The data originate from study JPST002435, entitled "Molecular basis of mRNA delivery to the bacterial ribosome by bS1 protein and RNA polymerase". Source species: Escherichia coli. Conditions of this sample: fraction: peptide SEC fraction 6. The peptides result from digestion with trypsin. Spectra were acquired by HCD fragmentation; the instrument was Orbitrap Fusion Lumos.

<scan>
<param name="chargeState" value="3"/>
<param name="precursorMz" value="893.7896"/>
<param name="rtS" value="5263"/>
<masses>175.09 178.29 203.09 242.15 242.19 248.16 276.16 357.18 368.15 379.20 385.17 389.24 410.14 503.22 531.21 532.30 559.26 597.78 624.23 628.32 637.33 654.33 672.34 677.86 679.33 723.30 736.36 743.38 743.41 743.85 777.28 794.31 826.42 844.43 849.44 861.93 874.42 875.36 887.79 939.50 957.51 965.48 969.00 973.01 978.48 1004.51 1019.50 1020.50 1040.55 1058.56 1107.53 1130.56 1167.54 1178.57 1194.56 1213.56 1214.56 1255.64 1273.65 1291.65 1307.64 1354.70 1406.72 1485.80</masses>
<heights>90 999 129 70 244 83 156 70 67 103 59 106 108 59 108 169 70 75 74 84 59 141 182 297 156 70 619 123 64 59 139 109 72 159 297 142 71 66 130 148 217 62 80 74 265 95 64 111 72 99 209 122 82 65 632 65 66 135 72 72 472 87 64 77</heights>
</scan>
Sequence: AMLQDIATLTGGTVISEEIGM[+15.9949]E[+14.0157]LEK (probable, 90%)
Modified residues: oxidation on M21 and methylation on E22; Molecular formula: C114H195N27O42S2; Mass error: +2.8 ppm; Explained intensity: 62%; Cleavages seen: 18 of 24; Protein match: Chaperonin GroEL (groEL, P0A6F7); Protein positions: 287-311; Species: Escherichia coli; Observed mass: 2678.347 Da
Fragment ions:
- 1194.56: y10
- 736.36: y6
- 1307.64: y11
- 849.44: y7
- 978.48: y8
- 957.51: b9
- 1107.53: y9
- 672.34: b6
- 532.30: y4
- 844.43: b8
- 679.33: y5
- 276.16: y2
- 939.50: b9-H2O
- 861.93: y16^2
- 654.33: y11^2
- 1255.64: b13-H2O
- 887.79: parent-H2O^3
- 203.09: b2
- 743.38: b7
- 1130.56: y10-CH4SO
- 389.24: y3
- 1058.56: b10
- 1004.51: y19^2
- 175.09: a2
- 1354.70: b14-H2O
- 969.00: y18^2
- 1485.80: b15
- 597.78: y10^2
- 826.42: b8-H2O
- 1040.55: b10-H2O
- 1273.65: b13
- 242.15: LQ internal
- 357.18: LQD internal
- 559.26: b5
- 1406.72: y12